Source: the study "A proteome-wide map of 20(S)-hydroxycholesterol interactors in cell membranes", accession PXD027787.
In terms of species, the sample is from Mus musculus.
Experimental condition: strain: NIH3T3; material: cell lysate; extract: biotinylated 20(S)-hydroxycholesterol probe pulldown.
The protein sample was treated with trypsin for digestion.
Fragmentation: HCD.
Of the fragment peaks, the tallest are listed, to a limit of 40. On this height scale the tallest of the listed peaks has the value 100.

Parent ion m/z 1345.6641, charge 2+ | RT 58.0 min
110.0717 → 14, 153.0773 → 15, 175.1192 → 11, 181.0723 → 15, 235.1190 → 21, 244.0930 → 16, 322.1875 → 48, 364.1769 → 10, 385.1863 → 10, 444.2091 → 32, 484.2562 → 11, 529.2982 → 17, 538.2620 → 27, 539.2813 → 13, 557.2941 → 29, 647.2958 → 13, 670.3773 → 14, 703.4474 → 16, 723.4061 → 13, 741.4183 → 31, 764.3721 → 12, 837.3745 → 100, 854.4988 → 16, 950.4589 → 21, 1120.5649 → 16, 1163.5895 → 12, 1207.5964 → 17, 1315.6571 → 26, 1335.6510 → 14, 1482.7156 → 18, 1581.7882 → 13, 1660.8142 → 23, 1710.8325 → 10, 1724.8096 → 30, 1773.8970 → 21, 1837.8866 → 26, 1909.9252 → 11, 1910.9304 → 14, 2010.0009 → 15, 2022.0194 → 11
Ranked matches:
* [Carbamyl]-HPFASVVAQEVFQSGIIPSDTDFR, 45%
Observed mass: 2689.314 Da
Peak annotations: 110.0717 -> H immonium; 153.0773 -> a1; 175.1192 -> y1; 181.0723 -> b1; 322.1875 -> y2; 538.2620 -> y4; 837.3745 -> y7; 950.4589 -> y8; 1120.5649 -> y10; 1207.5964 -> y11; 1335.6510 -> y12; 1482.7156 -> y13; 1581.7882 -> y14; 1710.8325 -> y15; 1909.9252 -> y17; 1910.9304 -> y17 iso1